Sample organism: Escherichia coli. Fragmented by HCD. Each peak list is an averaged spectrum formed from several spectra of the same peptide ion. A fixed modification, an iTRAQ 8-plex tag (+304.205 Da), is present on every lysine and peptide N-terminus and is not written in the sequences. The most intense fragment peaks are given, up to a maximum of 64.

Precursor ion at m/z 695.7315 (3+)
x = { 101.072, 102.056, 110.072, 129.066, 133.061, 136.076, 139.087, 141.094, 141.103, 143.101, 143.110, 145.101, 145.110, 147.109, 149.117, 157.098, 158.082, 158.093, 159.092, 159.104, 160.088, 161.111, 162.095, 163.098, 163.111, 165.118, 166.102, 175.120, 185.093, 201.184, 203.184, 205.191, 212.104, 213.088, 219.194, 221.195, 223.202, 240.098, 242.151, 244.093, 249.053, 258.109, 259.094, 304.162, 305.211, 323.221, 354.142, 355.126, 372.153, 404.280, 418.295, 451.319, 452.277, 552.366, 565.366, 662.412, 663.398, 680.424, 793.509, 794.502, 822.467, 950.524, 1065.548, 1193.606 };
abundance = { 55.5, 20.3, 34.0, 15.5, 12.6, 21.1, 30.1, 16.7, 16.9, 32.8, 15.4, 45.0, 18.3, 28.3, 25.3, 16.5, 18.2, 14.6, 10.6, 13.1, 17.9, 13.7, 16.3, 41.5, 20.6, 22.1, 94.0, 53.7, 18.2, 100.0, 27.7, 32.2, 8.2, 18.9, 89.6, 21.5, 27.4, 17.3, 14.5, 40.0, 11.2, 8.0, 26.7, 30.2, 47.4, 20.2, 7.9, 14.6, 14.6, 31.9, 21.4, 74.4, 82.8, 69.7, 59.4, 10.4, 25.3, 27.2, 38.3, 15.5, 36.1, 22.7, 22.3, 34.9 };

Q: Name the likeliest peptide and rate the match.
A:
#1 FLEQQN[+0.9840]QVLQTK | very high

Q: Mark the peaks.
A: 452.277 is b1; 451.319 is y1; 552.366 is y2; 565.366 is b2; 101.072 is imm Q; 305.211 is tag ion; 793.509 is y4; 822.467 is b4; 1193.606 is b7; 680.424 is y3; 663.398 is y3-NH3; 950.524 is b5; 1065.548 is b6; 102.056 is imm E; 794.502 is y4 M+1; 372.153 is int. QQN[+0.9840]; 662.412 is y3-H2O

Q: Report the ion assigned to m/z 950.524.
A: What appears at m/z 950.524 is b5, namely the first 5 residues (FLEQQ), charge 1+.